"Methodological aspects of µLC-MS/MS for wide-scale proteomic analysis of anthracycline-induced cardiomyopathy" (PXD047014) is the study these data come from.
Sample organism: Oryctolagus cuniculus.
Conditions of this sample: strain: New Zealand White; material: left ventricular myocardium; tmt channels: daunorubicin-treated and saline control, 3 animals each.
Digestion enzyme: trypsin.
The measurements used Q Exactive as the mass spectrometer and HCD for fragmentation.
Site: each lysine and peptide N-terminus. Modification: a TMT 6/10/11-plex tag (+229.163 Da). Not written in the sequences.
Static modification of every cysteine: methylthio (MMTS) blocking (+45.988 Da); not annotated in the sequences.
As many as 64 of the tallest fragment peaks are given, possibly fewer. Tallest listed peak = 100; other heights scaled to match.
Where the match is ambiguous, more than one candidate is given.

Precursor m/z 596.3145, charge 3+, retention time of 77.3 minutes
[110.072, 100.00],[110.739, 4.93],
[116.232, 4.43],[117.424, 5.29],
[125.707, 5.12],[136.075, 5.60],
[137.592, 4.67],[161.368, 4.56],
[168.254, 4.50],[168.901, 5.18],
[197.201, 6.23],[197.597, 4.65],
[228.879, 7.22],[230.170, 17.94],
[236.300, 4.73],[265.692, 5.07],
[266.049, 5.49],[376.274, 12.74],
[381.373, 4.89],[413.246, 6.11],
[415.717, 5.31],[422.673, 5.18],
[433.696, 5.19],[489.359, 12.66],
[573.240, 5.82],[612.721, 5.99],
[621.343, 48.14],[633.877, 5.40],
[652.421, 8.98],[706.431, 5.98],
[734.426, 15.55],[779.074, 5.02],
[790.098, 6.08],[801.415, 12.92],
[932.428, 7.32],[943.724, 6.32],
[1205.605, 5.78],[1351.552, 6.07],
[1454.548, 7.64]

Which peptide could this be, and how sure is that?
YLDLHDCYLK, secure, 99%

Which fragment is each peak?
  110.072 immonium H
  136.075 immonium Y
  230.170 whole tag
  376.274 y1
  489.359 y2
  621.343 b3
  652.421 y3
  706.431 a4
  734.426 b4
  801.415 y4

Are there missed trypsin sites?
Count: 0.

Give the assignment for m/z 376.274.
The annotation at m/z 376.274 is y1, which stands for the last residue (K), charge 1+.

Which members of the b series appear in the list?
b3 and b4.